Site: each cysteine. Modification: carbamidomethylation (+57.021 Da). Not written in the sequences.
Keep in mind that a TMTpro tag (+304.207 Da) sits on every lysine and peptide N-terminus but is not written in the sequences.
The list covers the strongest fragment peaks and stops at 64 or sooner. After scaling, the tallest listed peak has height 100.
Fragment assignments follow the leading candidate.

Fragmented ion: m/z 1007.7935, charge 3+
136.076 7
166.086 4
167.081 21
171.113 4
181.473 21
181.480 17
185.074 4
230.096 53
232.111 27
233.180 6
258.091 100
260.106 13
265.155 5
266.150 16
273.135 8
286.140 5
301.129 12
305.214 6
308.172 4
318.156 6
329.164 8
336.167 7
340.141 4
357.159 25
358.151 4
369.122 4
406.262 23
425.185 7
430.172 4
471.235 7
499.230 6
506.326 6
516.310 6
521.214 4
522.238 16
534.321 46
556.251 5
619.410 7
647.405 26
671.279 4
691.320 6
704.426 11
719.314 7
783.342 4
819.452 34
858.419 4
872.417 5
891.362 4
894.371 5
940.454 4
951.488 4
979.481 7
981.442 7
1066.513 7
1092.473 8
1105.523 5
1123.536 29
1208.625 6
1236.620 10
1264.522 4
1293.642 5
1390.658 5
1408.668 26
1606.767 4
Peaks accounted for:
166.09	y1 +F
265.16	y2 +V
425.19	y3 +C
522.24	y4 +P
406.26	b1 +T
534.32	b2 +Q
647.41	b3 +L
704.43	b4 +G
819.45	b5 +D
979.48	b6 +C
1066.51	b7 +S
1123.54	b8 +G
1236.62	b9 +I
1293.64	b10 +G
1408.67	b11 +D
1606.77	b13 +PT
872.42	b14^2+ +H
516.31	b2-18
1105.52	b8-18
1390.66	b11-18
506.33	a2
619.41	a3
951.49	a6
1208.63	a9
286.14	LGD internal
318.16	PTH-18 internal
336.17	PTH internal
357.16	PCV internal
358.15	HYG internal
499.23	PTHY internal
521.21	HYGY internal
556.25	PTHYG internal
719.31	PTHYGY internal
136.08	immonium Y
305.21	tag ion
Rank 1: TQLGDCSGIGDPTHYGYSTGQPCVF (confidence 0.99)
Precursor mass error: -0.6 ppm | Matched intensity: 50% | Species: Mus musculus | Precursor neutral mass: 3020.359 Da

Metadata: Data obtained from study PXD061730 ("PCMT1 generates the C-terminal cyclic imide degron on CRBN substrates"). Species listed for the study: Homo sapiens and Mus musculus. Conditions of this sample: run type: fraction series; material: hippocampus; tmt channels: wild type and Crbn knockout mice (4 each); fraction: 14. enzyme=trypsin. Measured on Orbitrap Eclipse (HCD).